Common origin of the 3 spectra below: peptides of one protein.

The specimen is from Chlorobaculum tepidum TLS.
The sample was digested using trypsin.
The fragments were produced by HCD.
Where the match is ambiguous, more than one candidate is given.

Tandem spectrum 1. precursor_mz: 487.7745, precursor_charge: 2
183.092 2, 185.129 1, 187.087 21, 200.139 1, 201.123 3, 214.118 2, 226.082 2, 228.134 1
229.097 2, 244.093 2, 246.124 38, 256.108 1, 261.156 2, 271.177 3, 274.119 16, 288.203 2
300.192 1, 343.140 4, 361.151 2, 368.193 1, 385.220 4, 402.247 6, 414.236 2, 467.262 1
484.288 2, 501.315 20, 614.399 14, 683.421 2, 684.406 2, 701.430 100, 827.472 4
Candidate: SWSIVNLR, firm, 99%
Fragment annotation:
m/z 200.139: internal NL-28
m/z 201.123: internal SI
m/z 214.118: internal VN
m/z 228.134: internal NL
m/z 246.124: a2
m/z 256.108: b2-18
m/z 271.177: y2-17
m/z 274.119: b2
m/z 288.203: y2
m/z 300.192: internal SIV
m/z 343.140: b3-18
m/z 361.151: b3
m/z 385.220: y3-17
m/z 402.247: y3
m/z 414.236: internal SIVN
m/z 484.288: y4-17
m/z 501.315: y4
m/z 614.399: y5
m/z 683.421: y6-18
m/z 684.406: y6-17
m/z 701.430: y6

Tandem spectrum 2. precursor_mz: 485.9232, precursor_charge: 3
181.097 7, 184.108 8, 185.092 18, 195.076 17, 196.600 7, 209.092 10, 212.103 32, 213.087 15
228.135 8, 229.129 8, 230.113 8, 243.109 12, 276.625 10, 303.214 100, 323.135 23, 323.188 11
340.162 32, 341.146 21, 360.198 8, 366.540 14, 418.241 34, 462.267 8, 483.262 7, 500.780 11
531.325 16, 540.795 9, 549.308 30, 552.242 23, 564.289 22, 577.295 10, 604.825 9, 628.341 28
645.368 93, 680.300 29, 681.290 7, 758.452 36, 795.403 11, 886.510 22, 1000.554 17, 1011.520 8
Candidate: QTEPNQINIDKR, firm, 99%
Fragment annotation:
m/z 212.103: b2-18
m/z 213.087: b2-17
m/z 228.135: internal IN
m/z 230.113: b2
m/z 243.109: internal NQ
m/z 303.214: y2
m/z 323.188: y5^2
m/z 340.162: internal PNQ
m/z 341.146: b3-18
m/z 366.540: y9^3
m/z 418.241: y3
m/z 500.780: y8^2
m/z 531.325: y4
m/z 540.795: y9-17^2
m/z 549.308: y9^2
m/z 552.242: b5-18
m/z 604.825: y10-18^2
m/z 628.341: y5-17
m/z 645.368: y5
m/z 680.300: b6-18
m/z 681.290: b6-17
m/z 758.452: y6
m/z 886.510: y7
m/z 1000.554: y8

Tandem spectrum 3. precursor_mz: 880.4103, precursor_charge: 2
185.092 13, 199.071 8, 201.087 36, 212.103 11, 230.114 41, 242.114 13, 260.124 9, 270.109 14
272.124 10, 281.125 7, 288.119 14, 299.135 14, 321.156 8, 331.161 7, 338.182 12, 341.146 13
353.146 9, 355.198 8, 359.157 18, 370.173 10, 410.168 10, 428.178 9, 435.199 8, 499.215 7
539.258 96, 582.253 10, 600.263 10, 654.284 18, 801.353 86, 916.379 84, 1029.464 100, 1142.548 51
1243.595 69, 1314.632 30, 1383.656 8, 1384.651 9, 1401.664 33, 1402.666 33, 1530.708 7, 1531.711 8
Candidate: SAAESATLLDFDSNYR, firm, 99%
Fragment annotation:
m/z 201.087: internal AE
m/z 212.103: b3-18
m/z 230.114: b3
m/z 242.114: internal SAT-18
m/z 260.124: internal SAT
m/z 270.109: internal AES-18
m/z 272.124: internal AAE
m/z 288.119: internal AES
m/z 321.156: y2-17
m/z 331.161: a4
m/z 338.182: y2
m/z 341.146: b4-18
m/z 359.157: b4
m/z 428.178: b5-18
m/z 435.199: y3-17
m/z 499.215: b6-18
m/z 539.258: y4
m/z 600.263: b7-18
m/z 654.284: y5
m/z 801.353: y6
m/z 916.379: y7
m/z 1029.464: y8
m/z 1142.548: y9
m/z 1243.595: y10
m/z 1314.632: y11
m/z 1383.656: y12-18
m/z 1384.651: y12-18 M+1
m/z 1401.664: y12
m/z 1402.666: y12 M+1
m/z 1530.708: y13
m/z 1531.711: y13 M+1

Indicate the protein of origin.
DUF4412 domain-containing protein (CT1489, Q8KCD3).

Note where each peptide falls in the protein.
SWSIVNLR (100-107), SAAESATLLDFDSNYR (108-123), QTEPNQINIDKR (228-239).

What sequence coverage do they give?
They account for 36 of the protein's 256 residues (14%).